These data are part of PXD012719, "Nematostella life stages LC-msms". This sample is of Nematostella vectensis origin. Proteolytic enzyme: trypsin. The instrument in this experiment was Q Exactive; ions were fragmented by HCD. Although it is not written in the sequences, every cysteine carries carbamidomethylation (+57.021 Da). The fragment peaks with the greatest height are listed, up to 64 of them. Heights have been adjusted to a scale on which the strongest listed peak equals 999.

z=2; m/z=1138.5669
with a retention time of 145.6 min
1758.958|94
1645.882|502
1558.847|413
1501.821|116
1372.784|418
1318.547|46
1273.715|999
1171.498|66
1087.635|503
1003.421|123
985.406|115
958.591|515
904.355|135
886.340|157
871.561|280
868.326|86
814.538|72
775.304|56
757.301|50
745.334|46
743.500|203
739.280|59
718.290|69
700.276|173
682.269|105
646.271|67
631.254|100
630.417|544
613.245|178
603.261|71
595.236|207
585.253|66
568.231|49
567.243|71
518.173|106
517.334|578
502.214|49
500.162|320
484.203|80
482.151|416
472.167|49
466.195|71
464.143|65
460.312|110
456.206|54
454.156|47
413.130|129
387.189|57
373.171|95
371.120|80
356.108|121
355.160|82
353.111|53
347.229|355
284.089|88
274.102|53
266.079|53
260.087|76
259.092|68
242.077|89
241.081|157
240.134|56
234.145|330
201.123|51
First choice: EEDGSLSGEVWESGAILGLLSK
Estimated probability: 99%
PTMs: none
Molecular formula: C99H158N24O37
Calculated monoisotopic mass: 2275.1220 Da
Bond coverage: 17 of 21
Neutral mass: 2275.119 Da
Order not shown by the fragments: D3-S5, S21-K22
Peak assignments:
201.123: int(SL)
234.145: y2+
241.081: b2-H2O+
242.077: int(DGS-H2O)
259.092: b2+
260.087: int(DGS)
274.102: int(SGE)
347.229: y3+
356.108: b3-H2O+
373.171: int(DGSL)
387.189: int(LSGE)
413.130: b4-H2O+
460.312: y4+
500.162: b5-H2O+
517.334: y5+
518.173: b5+
603.261: a6+
613.245: b6-H2O+
630.417: y6+
631.254: b6+
700.276: b7-H2O+
718.290: b7+
743.500: y7+
757.301: b8-H2O+
775.304: b8+
814.538: y8+
871.561: y9+
886.340: b9-H2O+
904.355: b9+
958.591: y10+
985.406: b10-H2O+
1003.421: b10+
1087.635: y11+
1171.498: b11-H2O+
1273.715: y12+
1318.547: b12+
1372.784: y13+
1501.821: y14+
1558.847: y15+
1645.882: y16+
1758.958: y17+